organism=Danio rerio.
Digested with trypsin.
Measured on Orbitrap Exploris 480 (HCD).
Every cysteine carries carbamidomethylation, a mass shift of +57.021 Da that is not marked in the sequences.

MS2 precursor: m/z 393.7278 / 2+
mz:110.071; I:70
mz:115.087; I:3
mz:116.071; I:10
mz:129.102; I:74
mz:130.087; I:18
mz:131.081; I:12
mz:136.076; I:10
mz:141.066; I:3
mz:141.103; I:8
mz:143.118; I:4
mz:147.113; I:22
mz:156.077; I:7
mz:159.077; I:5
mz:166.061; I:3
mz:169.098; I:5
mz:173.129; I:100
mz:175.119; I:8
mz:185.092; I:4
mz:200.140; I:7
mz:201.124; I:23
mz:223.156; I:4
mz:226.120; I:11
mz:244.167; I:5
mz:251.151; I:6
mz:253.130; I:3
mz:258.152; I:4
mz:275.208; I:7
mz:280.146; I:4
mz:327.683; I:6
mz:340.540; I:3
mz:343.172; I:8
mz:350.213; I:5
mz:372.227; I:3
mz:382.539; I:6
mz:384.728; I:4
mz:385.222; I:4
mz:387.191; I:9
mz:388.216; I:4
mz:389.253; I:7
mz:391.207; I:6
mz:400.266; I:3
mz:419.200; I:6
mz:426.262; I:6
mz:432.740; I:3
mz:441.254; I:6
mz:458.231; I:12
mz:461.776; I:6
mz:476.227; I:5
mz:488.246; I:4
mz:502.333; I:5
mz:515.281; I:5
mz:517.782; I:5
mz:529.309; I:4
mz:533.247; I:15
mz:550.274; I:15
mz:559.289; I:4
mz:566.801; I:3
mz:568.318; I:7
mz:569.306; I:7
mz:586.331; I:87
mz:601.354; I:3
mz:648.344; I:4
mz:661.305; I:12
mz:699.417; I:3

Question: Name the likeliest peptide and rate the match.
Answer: SLGERPK, 0.99

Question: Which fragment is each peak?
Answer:
173.13,a2
586.33,y5
129.10,y1-H2O
201.12,b2
147.11,y1
130.09,y1-NH3
387.19,b4
343.17,int(GER)
568.32,y5-H2O
569.31,y5-NH3
350.21,y6^2+
244.17,y2
384.73,precursor-H2O^2+
529.31,y4
400.27,y3
699.42,y6

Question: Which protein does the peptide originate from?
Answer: Villin-1 (vil1, F1QVU3), residues 230 to 236.

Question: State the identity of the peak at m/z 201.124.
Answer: The peak at m/z 201.124 is the ion b2, which here means the first 2 residues (SL), charge 1+.

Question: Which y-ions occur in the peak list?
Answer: y1, y2, y3, y4, y5 and y6.